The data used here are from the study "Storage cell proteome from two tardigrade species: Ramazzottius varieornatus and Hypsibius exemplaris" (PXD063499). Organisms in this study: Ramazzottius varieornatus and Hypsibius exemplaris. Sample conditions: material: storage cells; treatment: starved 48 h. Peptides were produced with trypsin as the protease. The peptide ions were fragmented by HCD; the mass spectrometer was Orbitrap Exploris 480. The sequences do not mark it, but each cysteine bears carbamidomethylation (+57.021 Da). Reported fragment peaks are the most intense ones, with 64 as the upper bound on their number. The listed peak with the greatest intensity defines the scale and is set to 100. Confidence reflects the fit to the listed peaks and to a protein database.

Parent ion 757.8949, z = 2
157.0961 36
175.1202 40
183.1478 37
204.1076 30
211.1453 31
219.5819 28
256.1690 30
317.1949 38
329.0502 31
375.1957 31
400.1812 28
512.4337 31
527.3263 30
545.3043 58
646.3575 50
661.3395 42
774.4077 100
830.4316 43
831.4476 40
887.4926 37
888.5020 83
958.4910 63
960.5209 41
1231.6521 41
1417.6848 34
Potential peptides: {"VGQDDLIQTIDAAR": "99%"}
Formula: C63H107N19O24 | Theoretical neutral mass: 1513.7736 Da | Error: +1.1 ppm | Share of listed intensity explained: 37% | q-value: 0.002 | Precursor neutral mass: 1513.775 Da | Order taken from the database: V1-G2, Q3-D4, D5-L6, I10-D11
Interpreted peaks:
y7 774.4077
y5 545.3043
y6 646.3575
y1 175.1202
y3 317.1949
y8 887.4926
b2 157.0961
b4 400.1812